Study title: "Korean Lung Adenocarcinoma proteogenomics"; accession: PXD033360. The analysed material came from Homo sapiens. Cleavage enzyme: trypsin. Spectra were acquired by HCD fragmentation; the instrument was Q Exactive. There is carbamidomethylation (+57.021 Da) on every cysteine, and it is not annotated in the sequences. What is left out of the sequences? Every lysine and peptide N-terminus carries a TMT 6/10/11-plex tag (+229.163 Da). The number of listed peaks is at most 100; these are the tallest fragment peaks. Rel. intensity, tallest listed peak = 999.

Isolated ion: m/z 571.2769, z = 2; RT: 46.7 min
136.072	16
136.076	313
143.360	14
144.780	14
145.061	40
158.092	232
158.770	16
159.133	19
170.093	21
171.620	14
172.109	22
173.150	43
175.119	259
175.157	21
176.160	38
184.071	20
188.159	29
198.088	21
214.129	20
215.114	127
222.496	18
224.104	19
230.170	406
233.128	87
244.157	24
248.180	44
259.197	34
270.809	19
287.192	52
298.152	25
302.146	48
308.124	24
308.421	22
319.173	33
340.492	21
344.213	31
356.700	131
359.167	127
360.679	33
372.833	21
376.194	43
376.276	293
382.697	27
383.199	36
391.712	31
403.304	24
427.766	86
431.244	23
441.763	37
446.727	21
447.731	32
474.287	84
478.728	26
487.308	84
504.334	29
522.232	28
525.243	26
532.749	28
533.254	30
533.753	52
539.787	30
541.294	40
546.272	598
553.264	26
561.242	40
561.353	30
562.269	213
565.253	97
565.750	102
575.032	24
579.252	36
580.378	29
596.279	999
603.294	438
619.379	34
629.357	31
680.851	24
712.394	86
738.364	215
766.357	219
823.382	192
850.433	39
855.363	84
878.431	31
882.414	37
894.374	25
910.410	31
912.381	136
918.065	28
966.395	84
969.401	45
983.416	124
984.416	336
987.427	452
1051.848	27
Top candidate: GGSDGYGSGR, probability 0.99
PTMs: only the fixed ones | Precursor error: +2.6 ppm | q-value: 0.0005 | Protein's organism: Homo sapiens | Residues whose order the peaks leave open: none
Peak annotations: 175.119 [y1] | 319.173 [y3] | 376.194 [y4] | 596.279 [y6] | 855.363 [y9] | 287.192 [b1] | 344.213 [b2] | 431.244 [b3] | 546.272 [b4] | 603.294 [b5] | 766.357 [b6] | 823.382 [b7] | 910.410 [b8] | 158.092 [y1-NH3] | 214.129 [y2-H2O] | 215.114 [y2-NH3] | 302.146 [y3-NH3] | 359.167 [y4-NH3] | 522.232 [y5-NH3] | 579.252 [y6-NH3] | 259.197 [a1] | 738.364 [a6] | 882.414 [a8] | 562.269 [parent-H2O²⁺] | 145.061 [internal GS] | 308.124 [internal YGS] | 136.076 [Y immonium] | 230.170 [tag ion]